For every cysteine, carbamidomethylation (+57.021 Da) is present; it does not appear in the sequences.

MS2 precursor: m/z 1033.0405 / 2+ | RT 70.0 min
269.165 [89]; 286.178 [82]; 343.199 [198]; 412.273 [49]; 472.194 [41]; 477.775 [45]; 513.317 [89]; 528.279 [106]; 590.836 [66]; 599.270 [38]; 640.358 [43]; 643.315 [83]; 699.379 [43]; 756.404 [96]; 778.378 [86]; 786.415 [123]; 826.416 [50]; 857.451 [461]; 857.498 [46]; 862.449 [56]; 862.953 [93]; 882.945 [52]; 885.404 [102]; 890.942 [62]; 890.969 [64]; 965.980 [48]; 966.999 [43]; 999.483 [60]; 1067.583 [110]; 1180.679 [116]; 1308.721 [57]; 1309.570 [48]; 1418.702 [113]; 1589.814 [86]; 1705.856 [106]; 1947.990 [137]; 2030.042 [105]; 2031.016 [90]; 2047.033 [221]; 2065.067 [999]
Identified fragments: 286.18 = y3; 343.20 = y4; 412.27 = b4; 513.32 = b5; 528.28 = y6; 590.84 = b12^2+; 699.38 = b7; 786.42 = b8; 826.42 = b16^2+; 857.45 = b9; 885.40 = y9; 965.98 = b20-NH3^2+; 1067.58 = b11; 1180.68 = b12; 1308.72 = b13; 1705.86 = b17-NH3; 1947.99 = b20; 2065.07 = parent
Possible peptides: {"RAALTGESAPLLQDNNAGPAV": "firm"}
PTMs: none; Formula: C87H145N27O31; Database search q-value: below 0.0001; Source protein: Uncharacterized protein C637.03 (SPAC637.03, O94440); Position in protein: 249-269; Taxon: Schizosaccharomyces pombe; Measured neutral mass: 2064.066 Da

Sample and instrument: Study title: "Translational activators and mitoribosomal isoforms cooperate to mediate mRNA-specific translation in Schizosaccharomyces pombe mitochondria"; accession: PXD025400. Source species: Schizosaccharomyces pombe 927. The sample: material: mitochondria; extract: anti-cMyc immunoprecipitate. Cleavage enzyme: trypsin. For these measurements the instrument was timsTOF Pro.